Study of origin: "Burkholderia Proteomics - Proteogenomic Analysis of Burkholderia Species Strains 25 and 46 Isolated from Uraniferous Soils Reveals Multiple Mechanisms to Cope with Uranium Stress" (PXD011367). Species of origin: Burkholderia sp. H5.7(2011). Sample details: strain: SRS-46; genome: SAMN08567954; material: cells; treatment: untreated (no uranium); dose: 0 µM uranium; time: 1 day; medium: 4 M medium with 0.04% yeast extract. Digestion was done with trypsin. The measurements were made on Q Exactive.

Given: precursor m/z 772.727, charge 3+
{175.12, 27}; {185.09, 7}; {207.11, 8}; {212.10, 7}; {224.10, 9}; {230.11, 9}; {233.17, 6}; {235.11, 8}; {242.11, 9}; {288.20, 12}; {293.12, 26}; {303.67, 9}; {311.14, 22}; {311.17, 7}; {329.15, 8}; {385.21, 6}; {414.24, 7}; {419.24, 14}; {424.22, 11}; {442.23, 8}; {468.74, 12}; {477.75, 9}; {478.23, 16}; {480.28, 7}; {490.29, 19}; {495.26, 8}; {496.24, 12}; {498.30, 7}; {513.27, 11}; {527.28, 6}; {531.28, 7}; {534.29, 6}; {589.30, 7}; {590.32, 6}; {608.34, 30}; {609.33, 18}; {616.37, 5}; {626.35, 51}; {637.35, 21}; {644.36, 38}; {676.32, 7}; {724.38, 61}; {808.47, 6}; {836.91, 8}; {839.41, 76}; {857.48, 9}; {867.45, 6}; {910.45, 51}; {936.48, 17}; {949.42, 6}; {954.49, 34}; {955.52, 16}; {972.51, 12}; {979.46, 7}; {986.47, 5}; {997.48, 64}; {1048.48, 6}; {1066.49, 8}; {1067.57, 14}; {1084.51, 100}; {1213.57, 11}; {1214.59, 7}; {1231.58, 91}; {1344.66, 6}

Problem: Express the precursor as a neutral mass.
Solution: The m/z less the proton mass (1.00728), all multiplied by 3, is 2315.159 Da.

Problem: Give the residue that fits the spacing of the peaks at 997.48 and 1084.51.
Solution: The residue matching the gap of 87.03 is serine (S), residue mass 87.03.

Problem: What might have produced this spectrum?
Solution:
#1 QTVTTLPGSSIFSSADSFAMIR: 99%

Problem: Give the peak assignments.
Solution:
175.12 → y1
207.11 → internal-FS-CO
212.10 → b2-H2O
224.10 → internal-PGS-H2O
230.11 → b2
235.11 → internal-FS
242.11 → internal-PGS
288.20 → y2
311.17 → b3-H2O
329.15 → internal-PGSS
419.24 → y3
490.29 → y4
513.27 → b5-H2O
531.28 → b5
616.37 → a6
626.35 → b6-H2O
637.35 → y5
644.36 → b6
724.38 → y6
836.91 → y16 2+
839.41 → y7
867.45 → b9-H2O
910.45 → y8
954.49 → b10-H2O
972.51 → b10
979.46 → y9-H2O
997.48 → y9
1067.57 → b11-H2O
1084.51 → y10
1213.57 → y11-H2O
1231.58 → y11
1344.66 → y12

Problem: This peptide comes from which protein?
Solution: 3-oxoacid CoA-transferase, B subunit (DM43_3346, A0AA89CJH2, Burkholderia cepacia), residues 72 to 93; number of other genes with the same peptide: 9.

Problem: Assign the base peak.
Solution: m/z 1084.51 is labelled y10, which refers to the last 10 residues (SSADSFAMIR), charge 1+.

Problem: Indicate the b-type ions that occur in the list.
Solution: b2, b5, b6 and b10.